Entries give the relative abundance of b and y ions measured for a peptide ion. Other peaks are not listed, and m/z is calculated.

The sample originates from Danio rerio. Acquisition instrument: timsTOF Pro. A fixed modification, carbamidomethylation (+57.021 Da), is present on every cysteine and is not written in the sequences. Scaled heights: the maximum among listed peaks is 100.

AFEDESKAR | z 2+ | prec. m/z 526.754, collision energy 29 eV
219.113 -> 10 = b2; 246.156 -> 19 = y2; 348.155 -> 21 = b3; 374.251 -> 4 = y3; 461.283 -> 46 = y4; 463.182 -> 13 = b4; 590.326 -> 46 = y5; 592.225 -> 4 = b5
705.353 -> 100 = y6; 834.395 -> 81 = y7; 878.389 -> 12 = b8; 981.464 -> 3 = y8

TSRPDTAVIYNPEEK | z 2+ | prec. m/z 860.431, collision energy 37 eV
276.155 -> 45 = y2; 345.188 -> 44 = b3; 502.251 -> 100 = y4; 557.268 -> 26 = b5; 616.294 -> 49 = y5; 658.315 -> 34 = b6; 729.353 -> 23 = b7; 779.357 -> 50 = y6
828.421 -> 53 = b8; 892.441 -> 24 = y7; 941.505 -> 55 = b9; 1104.568 -> 40 = b10; 1163.594 -> 26 = y10; 1218.611 -> 66 = b11; 1375.674 -> 51 = y12

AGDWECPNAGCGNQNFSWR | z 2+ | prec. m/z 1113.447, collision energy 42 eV
361.198 -> 91 = y2; 448.230 -> 89 = y3; 559.215 -> 18 = b5; 595.299 -> 82 = y4; 709.342 -> 42 = y5; 719.245 -> 76 = b6; 816.298 -> 20 = b7; 837.400 -> 87 = y6
930.341 -> 100 = b8; 1001.378 -> 55 = b9; 1008.465 -> 56 = y8; 1058.400 -> 36 = b10; 1168.495 -> 65 = y9; 1218.430 -> 31 = b11; 1225.517 -> 36 = y10; 1296.554 -> 16 = y11

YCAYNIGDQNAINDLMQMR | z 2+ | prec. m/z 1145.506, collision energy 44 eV
306.159 -> 70 = y2; 324.101 -> 77 = b2; 395.138 -> 100 = b3; 434.218 -> 46 = y3; 558.202 -> 71 = b4; 565.258 -> 59 = y4; 672.245 -> 36 = b5; 678.343 -> 39 = y5
785.329 -> 52 = b6; 793.370 -> 77 = y6; 842.350 -> 43 = b7; 907.412 -> 80 = y7; 957.377 -> 57 = b8; 1020.497 -> 55 = y8; 1085.436 -> 64 = b9; 1091.534 -> 18 = y9
1199.479 -> 61 = b10; 1270.516 -> 62 = b11; 1333.635 -> 45 = y11; 1505.683 -> 38 = y13

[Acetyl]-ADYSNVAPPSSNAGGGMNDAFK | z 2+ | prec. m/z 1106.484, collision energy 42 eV
294.181 -> 18 = y2; 365.218 -> 18 = y3; 392.145 -> 56 = b3; 479.177 -> 46 = b4; 480.245 -> 7 = y4; 593.220 -> 69 = b5; 594.288 -> 26 = y5; 692.289 -> 100 = b6
725.329 -> 67 = y6; 763.326 -> 41 = b7; 782.350 -> 23 = y7; 839.372 -> 13 = y8; 860.378 -> 6 = b8; 896.393 -> 20 = y9; 967.430 -> 24 = y10; 1044.463 -> 24 = b10
1081.473 -> 6 = y11; 1168.505 -> 13 = y12; 1449.643 -> 21 = y15; 1520.680 -> 13 = y16

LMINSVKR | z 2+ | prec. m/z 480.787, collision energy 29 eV
245.132 -> 10 = b2; 303.214 -> 6 = y2; 358.216 -> 6 = b3; 402.282 -> 21 = y3; 472.259 -> 11 = b4; 489.314 -> 41 = y4; 559.291 -> 2 = b5; 603.357 -> 100 = y5
716.441 -> 11 = y6; 847.482 -> 14 = y7

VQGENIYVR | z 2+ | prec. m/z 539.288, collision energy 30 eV
228.134 -> 47 = b2; 274.187 -> 16 = y2; 285.156 -> 17 = b3; 414.198 -> 25 = b4; 437.251 -> 100 = y3; 550.335 -> 68 = y4; 664.378 -> 63 = y5; 793.420 -> 23 = y6
850.442 -> 56 = y7; 978.500 -> 7 = y8

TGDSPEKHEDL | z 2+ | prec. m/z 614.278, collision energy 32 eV
274.103 -> 22 = b3; 361.135 -> 56 = b4; 513.230 -> 60 = y4; 587.231 -> 48 = b6; 641.325 -> 100 = y5; 770.368 -> 62 = y6; 852.385 -> 49 = b8; 867.421 -> 56 = y7
954.453 -> 29 = y8; 1126.501 -> 16 = y10

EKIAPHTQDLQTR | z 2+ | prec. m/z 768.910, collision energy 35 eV
258.145 -> 14 = b2; 276.167 -> 65 = y2; 371.229 -> 41 = b3; 404.225 -> 54 = y3; 442.266 -> 81 = b4; 517.309 -> 100 = y4; 632.336 -> 17 = y5; 676.378 -> 62 = b6
760.395 -> 78 = y6; 777.425 -> 52 = b7; 861.442 -> 16 = y7; 998.501 -> 56 = y8; 1020.511 -> 95 = b9; 1095.554 -> 52 = y9; 1166.591 -> 49 = y10; 1279.675 -> 16 = y11
1362.701 -> 56 = b12

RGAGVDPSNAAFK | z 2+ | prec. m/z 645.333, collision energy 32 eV
294.181 -> 52 = y2; 365.218 -> 36 = y3; 436.255 -> 23 = y4; 441.257 -> 7 = b5; 550.298 -> 25 = y5; 556.284 -> 100 = b6; 637.330 -> 19 = y6; 653.337 -> 17 = b7
734.383 -> 63 = y7; 740.369 -> 41 = b8; 849.410 -> 17 = y8; 854.411 -> 26 = b9; 925.449 -> 27 = b10; 948.479 -> 8 = y9; 996.486 -> 49 = b11; 1143.554 -> 16 = b12

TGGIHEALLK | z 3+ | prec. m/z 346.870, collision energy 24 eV
260.197 -> 63 = y2; 298.145 -> 57 = b6++; 329.182 -> 43 = b4; 355.713 -> 100 = y6++; 373.281 -> 9 = y3; 412.255 -> 45 = y7++; 440.766 -> 44 = y8++; 444.318 -> 65 = y4
466.241 -> 89 = b5; 469.277 -> 46 = y9++; 573.361 -> 45 = y5; 595.283 -> 32 = b6; 666.321 -> 22 = b7; 710.420 -> 43 = y6

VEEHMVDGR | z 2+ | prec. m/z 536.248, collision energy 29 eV
229.118 -> 21 = b2; 232.140 -> 64 = y2; 347.167 -> 68 = y3; 358.161 -> 8 = b3; 446.236 -> 77 = y4; 495.220 -> 30 = b4; 577.276 -> 100 = y5; 626.260 -> 15 = b5
714.335 -> 43 = y6; 725.329 -> 17 = b6; 840.356 -> 11 = b7; 843.378 -> 34 = y7; 897.377 -> 4 = b8; 972.420 -> 5 = y8

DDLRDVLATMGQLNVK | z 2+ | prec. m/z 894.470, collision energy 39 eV
246.181 -> 67 = y2; 360.224 -> 66 = y3; 473.308 -> 100 = y4; 500.246 -> 18 = b4; 601.367 -> 48 = y5; 615.273 -> 69 = b5; 658.388 -> 62 = y6; 714.342 -> 49 = b6
789.429 -> 49 = y7; 827.426 -> 63 = b7; 890.476 -> 14 = y8; 898.463 -> 12 = b8; 961.514 -> 45 = y9; 999.511 -> 32 = b9; 1130.551 -> 12 = b10; 1187.573 -> 12 = b11
1288.693 -> 27 = y12; 1315.631 -> 30 = b12; 1428.715 -> 21 = b13

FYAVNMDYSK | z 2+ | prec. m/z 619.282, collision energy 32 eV
234.145 -> 24 = y2; 311.139 -> 100 = b2; 382.176 -> 20 = b3; 397.208 -> 25 = y3; 481.245 -> 10 = b4; 512.235 -> 36 = y4; 595.287 -> 17 = b5; 643.276 -> 23 = y5
726.328 -> 4 = b6; 757.319 -> 12 = y6; 856.387 -> 11 = y7; 927.424 -> 25 = y8; 1090.487 -> 17 = y9